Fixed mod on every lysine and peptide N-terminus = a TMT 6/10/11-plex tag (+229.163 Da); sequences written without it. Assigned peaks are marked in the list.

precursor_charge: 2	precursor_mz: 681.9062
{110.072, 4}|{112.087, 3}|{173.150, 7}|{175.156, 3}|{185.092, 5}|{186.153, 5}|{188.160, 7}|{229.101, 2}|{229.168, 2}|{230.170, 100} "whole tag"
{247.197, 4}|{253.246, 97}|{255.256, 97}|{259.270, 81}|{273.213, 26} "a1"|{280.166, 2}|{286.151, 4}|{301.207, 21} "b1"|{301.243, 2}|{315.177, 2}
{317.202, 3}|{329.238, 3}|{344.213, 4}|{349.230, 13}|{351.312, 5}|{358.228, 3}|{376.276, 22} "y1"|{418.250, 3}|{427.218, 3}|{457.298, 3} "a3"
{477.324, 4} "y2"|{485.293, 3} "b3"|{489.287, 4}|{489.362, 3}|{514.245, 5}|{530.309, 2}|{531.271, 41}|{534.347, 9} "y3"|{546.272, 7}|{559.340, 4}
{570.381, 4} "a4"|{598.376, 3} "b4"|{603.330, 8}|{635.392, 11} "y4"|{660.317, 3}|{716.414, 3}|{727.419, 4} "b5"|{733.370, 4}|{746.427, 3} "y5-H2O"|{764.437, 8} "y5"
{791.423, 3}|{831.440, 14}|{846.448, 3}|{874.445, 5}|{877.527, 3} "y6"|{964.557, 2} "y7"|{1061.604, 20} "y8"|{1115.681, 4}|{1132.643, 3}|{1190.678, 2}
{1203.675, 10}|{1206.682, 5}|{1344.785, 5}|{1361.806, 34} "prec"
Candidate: APSIETGTK isolated at M+1 (90%)
Explained intensity: 36%

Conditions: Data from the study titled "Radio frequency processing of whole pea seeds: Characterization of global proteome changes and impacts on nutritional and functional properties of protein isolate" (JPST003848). The sample was taken from Lathyrus oleraceus subsp. oleraceus. Recorded for this sample: material: seed protein isolate. Digestion of the proteins employed trypsin. Instrument for these spectra: Q Exactive.